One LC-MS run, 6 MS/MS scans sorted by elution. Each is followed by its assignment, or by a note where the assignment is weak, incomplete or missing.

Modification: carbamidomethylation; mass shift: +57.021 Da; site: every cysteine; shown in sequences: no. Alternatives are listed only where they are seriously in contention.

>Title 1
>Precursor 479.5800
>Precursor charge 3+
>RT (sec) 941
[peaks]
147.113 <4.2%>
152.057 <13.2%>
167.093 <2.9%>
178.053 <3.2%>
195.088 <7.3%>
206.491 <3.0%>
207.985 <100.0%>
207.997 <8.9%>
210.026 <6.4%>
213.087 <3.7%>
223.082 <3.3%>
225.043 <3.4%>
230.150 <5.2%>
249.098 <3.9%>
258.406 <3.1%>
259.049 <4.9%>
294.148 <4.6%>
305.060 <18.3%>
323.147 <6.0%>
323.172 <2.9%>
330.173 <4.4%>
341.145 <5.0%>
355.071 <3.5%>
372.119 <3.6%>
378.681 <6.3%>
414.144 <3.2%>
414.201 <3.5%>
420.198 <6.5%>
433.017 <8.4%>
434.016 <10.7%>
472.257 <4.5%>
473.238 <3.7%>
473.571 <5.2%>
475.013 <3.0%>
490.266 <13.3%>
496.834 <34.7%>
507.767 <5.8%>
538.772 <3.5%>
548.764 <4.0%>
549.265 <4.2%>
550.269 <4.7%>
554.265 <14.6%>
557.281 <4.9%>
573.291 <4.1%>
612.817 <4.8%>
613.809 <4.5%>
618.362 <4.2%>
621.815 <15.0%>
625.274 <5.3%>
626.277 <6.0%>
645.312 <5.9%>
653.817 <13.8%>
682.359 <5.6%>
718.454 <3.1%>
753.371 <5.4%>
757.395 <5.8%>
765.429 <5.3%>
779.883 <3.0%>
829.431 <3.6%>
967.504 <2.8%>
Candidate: KPDQHFKPYM[Oxidation]K via the M+2 peak
Conf.: medium
Lower-ranked matches: -
Marked peaks:
mz,ion
147.113,y1
230.150,y2-CH4SO
294.148,y2
323.172,b3-H2O
473.238,prec-NH3³⁺
473.571,prec-NH3³⁺ iso1
490.266,y4-CH4SO
554.265,y4
618.362,y5-CH4SO
621.815,y10-CH4SO²⁺
653.817,y10²⁺
682.359,y5
753.371,b6
765.429,y6-CH4SO
829.431,y6

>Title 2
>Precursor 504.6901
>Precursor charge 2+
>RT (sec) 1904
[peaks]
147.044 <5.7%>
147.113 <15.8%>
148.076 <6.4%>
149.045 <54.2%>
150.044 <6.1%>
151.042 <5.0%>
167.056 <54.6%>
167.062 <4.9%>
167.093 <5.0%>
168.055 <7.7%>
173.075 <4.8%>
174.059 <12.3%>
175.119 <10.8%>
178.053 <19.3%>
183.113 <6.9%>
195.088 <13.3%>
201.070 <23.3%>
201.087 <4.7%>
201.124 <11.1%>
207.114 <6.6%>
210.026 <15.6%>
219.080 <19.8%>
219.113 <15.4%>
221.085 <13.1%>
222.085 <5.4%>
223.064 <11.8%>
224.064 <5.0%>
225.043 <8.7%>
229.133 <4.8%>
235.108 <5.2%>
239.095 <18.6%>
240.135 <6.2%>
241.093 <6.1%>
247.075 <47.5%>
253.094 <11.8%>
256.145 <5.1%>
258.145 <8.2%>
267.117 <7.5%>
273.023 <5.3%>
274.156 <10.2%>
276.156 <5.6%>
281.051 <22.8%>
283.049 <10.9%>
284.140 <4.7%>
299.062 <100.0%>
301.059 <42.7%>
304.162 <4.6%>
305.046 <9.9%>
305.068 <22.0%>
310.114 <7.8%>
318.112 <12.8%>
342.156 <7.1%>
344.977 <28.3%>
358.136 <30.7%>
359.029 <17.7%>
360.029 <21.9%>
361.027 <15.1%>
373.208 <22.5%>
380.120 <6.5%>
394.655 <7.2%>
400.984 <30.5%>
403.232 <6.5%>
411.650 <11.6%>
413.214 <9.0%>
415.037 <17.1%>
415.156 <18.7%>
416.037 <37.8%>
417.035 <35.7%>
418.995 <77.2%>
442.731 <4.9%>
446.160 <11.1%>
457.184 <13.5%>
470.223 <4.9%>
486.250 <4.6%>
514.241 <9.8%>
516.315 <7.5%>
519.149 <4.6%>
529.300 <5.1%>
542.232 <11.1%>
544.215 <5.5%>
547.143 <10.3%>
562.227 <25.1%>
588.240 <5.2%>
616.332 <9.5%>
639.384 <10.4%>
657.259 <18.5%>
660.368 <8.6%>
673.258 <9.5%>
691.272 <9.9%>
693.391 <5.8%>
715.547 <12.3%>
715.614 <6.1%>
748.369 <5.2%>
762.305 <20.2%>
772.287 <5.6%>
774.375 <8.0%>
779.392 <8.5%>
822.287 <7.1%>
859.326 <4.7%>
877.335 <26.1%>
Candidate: MDAEFGHDS
Conf.: high
Lower-ranked matches: -
Mods: none
Bond coverage: 7 of 8
Peptide ends: one end was not made by the enzyme
Marked peaks:
mz,ion
219.080,a2
247.075,b2
318.112,b3
358.136,y3
394.655,b7²⁺
415.156,y4
544.215,y5-H2O
562.227,y5
673.258,y6-H2O
691.272,y6
762.305,y7
859.326,y8-H2O
877.335,y8

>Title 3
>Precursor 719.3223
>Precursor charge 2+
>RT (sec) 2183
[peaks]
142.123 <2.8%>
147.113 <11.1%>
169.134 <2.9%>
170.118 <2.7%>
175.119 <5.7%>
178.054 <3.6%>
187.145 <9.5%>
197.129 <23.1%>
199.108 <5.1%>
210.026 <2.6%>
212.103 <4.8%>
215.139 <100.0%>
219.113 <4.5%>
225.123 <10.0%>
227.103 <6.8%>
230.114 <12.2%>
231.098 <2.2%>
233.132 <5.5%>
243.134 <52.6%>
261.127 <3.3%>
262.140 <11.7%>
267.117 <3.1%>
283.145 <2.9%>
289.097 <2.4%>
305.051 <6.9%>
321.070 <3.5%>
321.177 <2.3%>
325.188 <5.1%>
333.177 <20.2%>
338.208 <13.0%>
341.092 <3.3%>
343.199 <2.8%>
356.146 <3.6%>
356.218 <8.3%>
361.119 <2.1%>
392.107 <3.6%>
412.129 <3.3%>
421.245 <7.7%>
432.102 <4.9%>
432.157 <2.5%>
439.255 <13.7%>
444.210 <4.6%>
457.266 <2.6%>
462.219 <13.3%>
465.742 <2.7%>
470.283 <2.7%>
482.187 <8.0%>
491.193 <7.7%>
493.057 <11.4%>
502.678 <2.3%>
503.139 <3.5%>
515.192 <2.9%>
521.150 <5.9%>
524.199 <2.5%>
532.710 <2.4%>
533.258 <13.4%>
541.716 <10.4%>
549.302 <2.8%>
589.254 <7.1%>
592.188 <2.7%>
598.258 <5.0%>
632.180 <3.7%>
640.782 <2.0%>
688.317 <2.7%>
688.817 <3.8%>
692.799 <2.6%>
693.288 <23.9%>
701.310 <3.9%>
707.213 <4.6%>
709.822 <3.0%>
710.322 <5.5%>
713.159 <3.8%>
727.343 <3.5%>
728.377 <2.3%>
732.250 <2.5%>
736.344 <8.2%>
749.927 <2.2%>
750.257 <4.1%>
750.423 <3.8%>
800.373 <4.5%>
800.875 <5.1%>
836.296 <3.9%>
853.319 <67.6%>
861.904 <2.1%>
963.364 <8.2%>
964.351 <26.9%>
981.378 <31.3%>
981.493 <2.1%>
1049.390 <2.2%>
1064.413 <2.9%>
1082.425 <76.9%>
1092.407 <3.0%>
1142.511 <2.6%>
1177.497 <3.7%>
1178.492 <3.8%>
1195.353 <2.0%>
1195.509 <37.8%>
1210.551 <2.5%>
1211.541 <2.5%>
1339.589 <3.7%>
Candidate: EILTQCCAEADK
Conf.: high
Lower-ranked matches: -
Mods: only the fixed ones
Bond coverage: 10 of 11
Peptide ends: one end was not made by the enzyme
Marked peaks:
mz,ion
147.113,y1
212.103,int TQ-H2O
215.139,a2
225.123,b2-H2O
230.114,int TQ
243.134,b2
262.140,y2
289.097,int QC
321.070,int CC
325.188,int LTQ-H2O
333.177,y3
338.208,b3-H2O
343.199,int LTQ
356.218,b3
361.119,int CAE
392.107,int CCA
432.157,int CAEA
439.255,b4-H2O
444.210,y4-H2O
457.266,b4
462.219,y4
482.187,y8-H2O²⁺
491.193,y8²⁺
521.150,int CCAE
532.710,y9-H2O²⁺
533.258,y5
541.716,y9²⁺
589.254,y10-H2O²⁺
598.258,y10²⁺
693.288,y6
710.322,prec-H2O²⁺
727.343,b6-H2O
836.296,y7-NH3
853.319,y7
963.364,y8-H2O
964.351,y8-NH3
981.378,y8
1064.413,y9-H2O
1082.425,y9
1177.497,y10-H2O
1178.492,y10-NH3
1195.509,y10

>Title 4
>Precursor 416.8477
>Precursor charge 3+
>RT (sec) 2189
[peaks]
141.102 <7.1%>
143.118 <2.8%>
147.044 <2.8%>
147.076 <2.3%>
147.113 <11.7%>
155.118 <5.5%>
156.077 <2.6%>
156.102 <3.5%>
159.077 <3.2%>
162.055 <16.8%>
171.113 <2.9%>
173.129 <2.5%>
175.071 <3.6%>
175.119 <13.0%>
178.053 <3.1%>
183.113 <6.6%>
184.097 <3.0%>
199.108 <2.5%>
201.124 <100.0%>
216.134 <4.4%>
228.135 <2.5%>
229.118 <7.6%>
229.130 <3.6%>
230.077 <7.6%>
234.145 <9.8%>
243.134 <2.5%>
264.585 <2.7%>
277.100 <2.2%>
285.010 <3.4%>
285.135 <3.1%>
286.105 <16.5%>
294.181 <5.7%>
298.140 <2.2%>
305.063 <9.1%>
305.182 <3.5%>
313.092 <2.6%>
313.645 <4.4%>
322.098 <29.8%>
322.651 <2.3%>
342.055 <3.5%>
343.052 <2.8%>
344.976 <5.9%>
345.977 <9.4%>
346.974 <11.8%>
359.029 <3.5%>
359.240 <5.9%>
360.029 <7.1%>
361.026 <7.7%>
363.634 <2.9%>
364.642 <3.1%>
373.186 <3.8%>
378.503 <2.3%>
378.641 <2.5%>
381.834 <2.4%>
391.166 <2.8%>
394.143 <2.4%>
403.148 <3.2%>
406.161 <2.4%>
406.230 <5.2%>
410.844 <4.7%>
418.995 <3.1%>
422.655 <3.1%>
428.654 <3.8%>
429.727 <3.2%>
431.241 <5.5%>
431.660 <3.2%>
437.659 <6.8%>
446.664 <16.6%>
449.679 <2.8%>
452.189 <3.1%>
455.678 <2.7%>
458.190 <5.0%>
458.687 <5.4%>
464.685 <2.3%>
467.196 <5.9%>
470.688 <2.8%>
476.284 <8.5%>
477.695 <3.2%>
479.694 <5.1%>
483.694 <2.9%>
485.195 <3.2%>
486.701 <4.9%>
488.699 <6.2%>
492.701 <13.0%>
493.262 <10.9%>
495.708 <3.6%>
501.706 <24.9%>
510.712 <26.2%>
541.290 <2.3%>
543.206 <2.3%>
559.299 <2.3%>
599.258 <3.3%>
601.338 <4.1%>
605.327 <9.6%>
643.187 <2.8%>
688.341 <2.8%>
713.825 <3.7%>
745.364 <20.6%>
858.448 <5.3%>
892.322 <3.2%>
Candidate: DLSSSDLSTASK, carrying a calcium ion in place of two protons (+37.947 Da) at an undetermined site
Conf.: fairly high
Lower-ranked matches: -
Marked peaks:
mz,ion
147.113,y1
201.124,a2
216.134,y2-H2O
229.118,b2
234.145,y2
298.140,b3-H2O
305.182,y3
378.503,y11³⁺
406.230,y4
410.844,prec-H2O³⁺
458.190,y9-H2O²⁺
458.687,y9-NH3²⁺
467.196,y9²⁺
493.262,y5
501.706,y10-H2O²⁺
510.712,y10²⁺
643.187,b6

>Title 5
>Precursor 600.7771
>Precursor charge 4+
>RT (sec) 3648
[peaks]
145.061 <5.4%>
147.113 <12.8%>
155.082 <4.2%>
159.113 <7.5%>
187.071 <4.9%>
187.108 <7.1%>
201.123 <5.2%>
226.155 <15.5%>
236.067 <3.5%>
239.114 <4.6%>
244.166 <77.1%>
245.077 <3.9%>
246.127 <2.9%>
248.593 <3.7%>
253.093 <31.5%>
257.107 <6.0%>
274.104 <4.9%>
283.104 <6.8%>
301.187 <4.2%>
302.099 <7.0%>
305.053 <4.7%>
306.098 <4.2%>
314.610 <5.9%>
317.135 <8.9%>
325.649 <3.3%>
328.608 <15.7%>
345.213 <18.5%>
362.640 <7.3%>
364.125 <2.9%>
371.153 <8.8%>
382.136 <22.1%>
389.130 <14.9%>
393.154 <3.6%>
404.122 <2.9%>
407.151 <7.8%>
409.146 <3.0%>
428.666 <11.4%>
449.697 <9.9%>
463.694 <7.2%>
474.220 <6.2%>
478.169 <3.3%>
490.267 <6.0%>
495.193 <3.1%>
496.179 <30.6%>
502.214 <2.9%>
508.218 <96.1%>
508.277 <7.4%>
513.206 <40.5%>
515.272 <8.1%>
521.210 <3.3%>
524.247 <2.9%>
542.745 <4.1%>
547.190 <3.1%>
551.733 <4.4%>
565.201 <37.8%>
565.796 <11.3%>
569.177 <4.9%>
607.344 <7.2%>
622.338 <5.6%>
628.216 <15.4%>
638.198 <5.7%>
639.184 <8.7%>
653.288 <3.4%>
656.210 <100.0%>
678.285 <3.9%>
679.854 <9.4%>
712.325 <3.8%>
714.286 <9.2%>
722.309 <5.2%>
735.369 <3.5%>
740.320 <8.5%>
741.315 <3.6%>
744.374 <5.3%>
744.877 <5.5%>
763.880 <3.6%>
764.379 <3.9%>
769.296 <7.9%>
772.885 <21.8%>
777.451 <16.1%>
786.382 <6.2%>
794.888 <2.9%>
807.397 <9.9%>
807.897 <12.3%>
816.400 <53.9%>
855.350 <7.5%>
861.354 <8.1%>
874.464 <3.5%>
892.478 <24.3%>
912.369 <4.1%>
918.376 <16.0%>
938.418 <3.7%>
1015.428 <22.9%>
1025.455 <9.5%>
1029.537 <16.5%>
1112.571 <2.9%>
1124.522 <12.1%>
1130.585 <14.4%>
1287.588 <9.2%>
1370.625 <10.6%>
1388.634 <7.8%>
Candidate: DHENCISGEDITHN[Deamidated]GIVYTPK
Conf.: high
Lower-ranked matches: -
Mods: deamidation on N14
Bond coverage: 18 of 20
Marked peaks:
mz,ion
145.061,int SG
147.113,y1
187.071,int GE
201.123,int IS
226.155,y2-H2O
239.114,int TH
244.166,y2
245.077,int ED
246.127,y4-NH3²⁺
248.593,b4²⁺
253.093,b2
274.104,int SGE
302.099,int GED
328.608,b5²⁺
345.213,y3
364.125,b3-H2O
382.136,b3
389.130,int SGED
404.122,int ENC
428.666,b7²⁺
478.169,b4-H2O
490.267,y4-H2O
496.179,b4
508.277,y4
515.272,y9²⁺
565.796,y10²⁺
607.344,y5
622.338,y11²⁺
628.216,a5
638.198,b5-H2O
639.184,b5-NH3
656.210,b5
679.854,y12²⁺
735.369,y13-H2O²⁺
744.374,y13²⁺
744.877,y13²⁺ iso1
763.880,y14-H2O²⁺
764.379,y14-H2O²⁺ iso1
769.296,b6
772.885,y14²⁺
777.451,y7
807.397,y15-H2O²⁺
807.897,y15-H2O²⁺ iso1
816.400,y15²⁺
874.464,y8-H2O
892.478,y8
1029.537,y9
1112.571,y10-H2O
1130.585,y10

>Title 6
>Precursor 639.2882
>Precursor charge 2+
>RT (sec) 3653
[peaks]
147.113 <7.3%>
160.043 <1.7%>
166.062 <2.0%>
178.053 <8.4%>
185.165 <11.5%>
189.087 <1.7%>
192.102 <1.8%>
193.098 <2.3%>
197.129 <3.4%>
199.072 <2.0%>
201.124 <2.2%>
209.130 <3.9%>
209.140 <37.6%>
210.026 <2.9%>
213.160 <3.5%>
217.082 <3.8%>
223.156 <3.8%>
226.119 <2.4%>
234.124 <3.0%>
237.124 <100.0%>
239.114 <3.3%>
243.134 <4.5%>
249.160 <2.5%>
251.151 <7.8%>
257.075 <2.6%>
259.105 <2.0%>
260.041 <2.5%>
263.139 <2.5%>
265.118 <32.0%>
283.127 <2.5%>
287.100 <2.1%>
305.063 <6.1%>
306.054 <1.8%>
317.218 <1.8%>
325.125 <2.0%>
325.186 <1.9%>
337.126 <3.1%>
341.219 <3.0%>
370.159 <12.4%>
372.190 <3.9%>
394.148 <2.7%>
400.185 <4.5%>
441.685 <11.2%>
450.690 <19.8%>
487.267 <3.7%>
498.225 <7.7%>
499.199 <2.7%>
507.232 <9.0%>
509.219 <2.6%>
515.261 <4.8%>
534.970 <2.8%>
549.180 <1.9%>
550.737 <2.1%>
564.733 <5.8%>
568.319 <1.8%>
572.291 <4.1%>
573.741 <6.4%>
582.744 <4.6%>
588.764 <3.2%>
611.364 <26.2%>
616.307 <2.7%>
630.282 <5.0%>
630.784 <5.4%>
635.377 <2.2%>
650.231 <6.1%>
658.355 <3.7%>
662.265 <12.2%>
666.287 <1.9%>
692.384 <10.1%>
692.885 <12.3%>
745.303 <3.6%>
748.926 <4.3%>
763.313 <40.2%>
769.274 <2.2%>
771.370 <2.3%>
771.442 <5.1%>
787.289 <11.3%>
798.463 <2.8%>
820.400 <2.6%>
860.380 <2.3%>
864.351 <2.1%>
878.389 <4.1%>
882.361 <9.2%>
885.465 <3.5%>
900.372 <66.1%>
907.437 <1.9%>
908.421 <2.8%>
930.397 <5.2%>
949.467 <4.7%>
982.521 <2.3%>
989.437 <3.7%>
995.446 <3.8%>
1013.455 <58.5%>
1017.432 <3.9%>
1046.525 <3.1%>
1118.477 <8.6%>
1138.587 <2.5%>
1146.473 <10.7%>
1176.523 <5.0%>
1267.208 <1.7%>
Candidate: TYLHTYESEI, carrying a sodium ion in place of a proton (+21.982 Da) at an undetermined site
Conf.: fairly high
Lower-ranked matches: -
Marked peaks:
mz,ion
189.087,int ES-CO
199.072,int ES-H2O
217.082,int ES
223.156,int LH-CO
237.124,a2
239.114,int HT
251.151,int LH
265.118,b2
283.127,y2
370.159,y3
441.685,y7-H2O²⁺
450.690,y7²⁺
487.267,a4
498.225,b8²⁺
499.199,y4
507.232,y8²⁺
515.261,b4
564.733,b9-H2O²⁺
573.741,b9²⁺
588.764,y9²⁺
616.307,b5
630.282,prec-H2O²⁺
630.784,prec-H2O²⁺ iso1
662.265,y5
745.303,y6-H2O
763.313,y6
882.361,y7-H2O
900.372,y7
908.421,b7
995.446,b8
1013.455,y8
1118.477,a9
1146.473,b9
1176.523,y9

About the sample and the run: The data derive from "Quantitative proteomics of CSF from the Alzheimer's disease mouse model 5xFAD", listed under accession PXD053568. Derived from Mus musculus. The study tests how amyloid pathology in the 5xFAD Alzheimer's disease mouse model changes the cerebrospinal fluid proteome, using an improved CSF collection method. CSF from 7-month-old 5xFAD mice and wild-type littermates (n = 5 each) was analysed by label-free LC-MS/MS with both data-dependent and data-independent acquisition. Recorded for this sample: material: cerebrospinal fluid. Protease for the digest: trypsin. The peptide ions were fragmented by HCD; the mass spectrometer was Q Exactive HF.